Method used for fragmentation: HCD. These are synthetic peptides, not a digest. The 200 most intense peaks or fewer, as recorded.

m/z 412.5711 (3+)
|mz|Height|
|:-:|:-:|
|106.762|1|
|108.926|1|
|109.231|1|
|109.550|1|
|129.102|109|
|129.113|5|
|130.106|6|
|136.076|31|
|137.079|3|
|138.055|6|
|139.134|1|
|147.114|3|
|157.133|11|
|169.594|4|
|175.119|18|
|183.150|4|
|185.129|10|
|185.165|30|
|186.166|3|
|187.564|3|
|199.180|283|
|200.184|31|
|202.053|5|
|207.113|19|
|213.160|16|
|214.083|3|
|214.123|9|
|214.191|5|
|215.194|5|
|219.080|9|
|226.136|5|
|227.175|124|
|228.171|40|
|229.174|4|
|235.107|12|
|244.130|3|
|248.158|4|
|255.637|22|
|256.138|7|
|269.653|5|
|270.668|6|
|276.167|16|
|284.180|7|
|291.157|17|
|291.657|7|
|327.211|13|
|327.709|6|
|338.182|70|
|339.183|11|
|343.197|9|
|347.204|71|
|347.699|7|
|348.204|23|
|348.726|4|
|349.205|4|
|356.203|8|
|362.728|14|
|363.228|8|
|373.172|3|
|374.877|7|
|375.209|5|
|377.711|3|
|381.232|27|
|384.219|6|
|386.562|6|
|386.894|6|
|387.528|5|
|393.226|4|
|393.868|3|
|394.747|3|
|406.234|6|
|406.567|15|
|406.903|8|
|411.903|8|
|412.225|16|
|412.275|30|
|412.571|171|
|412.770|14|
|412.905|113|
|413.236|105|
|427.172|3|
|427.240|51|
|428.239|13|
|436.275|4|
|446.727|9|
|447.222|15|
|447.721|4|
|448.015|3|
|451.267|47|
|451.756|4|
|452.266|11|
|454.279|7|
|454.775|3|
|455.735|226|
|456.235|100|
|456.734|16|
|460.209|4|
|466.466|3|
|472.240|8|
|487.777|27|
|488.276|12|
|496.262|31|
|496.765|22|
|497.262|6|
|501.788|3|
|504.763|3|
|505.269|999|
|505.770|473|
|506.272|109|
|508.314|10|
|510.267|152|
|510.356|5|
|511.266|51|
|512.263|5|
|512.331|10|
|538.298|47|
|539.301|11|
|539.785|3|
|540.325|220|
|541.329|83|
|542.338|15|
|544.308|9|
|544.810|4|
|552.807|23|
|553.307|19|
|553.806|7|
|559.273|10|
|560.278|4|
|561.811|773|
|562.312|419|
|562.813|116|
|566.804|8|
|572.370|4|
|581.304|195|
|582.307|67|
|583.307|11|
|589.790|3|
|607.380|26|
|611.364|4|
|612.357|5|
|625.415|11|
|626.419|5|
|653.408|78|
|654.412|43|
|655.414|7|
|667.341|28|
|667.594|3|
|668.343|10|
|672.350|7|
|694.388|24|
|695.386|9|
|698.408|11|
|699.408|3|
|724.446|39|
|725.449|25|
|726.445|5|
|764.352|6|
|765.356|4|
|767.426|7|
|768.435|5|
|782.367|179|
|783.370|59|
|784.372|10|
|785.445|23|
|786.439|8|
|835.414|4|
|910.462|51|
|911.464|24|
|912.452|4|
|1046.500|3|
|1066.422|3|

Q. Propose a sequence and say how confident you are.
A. ILVKDESLYR
Posterior probability: 0.99

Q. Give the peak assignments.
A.
mz,ion
129.11,immonium R
136.08,immonium Y
137.08,immonium Y iso1
169.59,y2++
175.12,y1
185.17,int. LV-CO
186.17,int. LV-CO iso1
199.18,a2
200.18,a2 iso1
213.16,int. LV
226.14,y3++
227.18,b2
228.17,int. VK
229.17,int. VK iso1
244.13,int. KD
269.65,y4++
338.18,y2
339.18,y2 iso1
343.20,int. VKD
373.17,int. KDE
374.88,y9+++
375.21,y9+++ iso1
384.22,b7-H2O++
393.23,b7++
406.57,prec-H2O+++
406.90,prec-H2O+++ iso1
412.57,prec+++
412.91,prec+++ iso1
413.24,prec+++ iso2
446.73,y7-H2O++
447.22,y7-NH3++
447.72,y7-NH3++ iso1
451.27,y3
452.27,y3 iso1
455.74,y7++
456.24,y7++ iso1
456.73,y7++ iso2
472.24,int. VKDE
496.26,y8-H2O++
496.77,y8-H2O++ iso1
497.26,y8-H2O++ iso2
505.27,y8++
505.77,y8++ iso1
506.27,y8++ iso2
538.30,y4
539.30,y4 iso1
552.81,y9-H2O++
553.31,y9-H2O++ iso1
553.81,y9-H2O++ iso2
561.81,y9++
562.31,y9++ iso1
562.81,y9++ iso2
667.34,y5
668.34,y5 iso1
698.41,b6
699.41,b6 iso1
764.35,y6-H2O
765.36,y6-H2O iso1
767.43,b7-H2O
768.44,b7-H2O iso1
782.37,y6
783.37,y6 iso1
784.37,y6 iso2
785.45,b7
910.46,y7
911.46,y7 iso1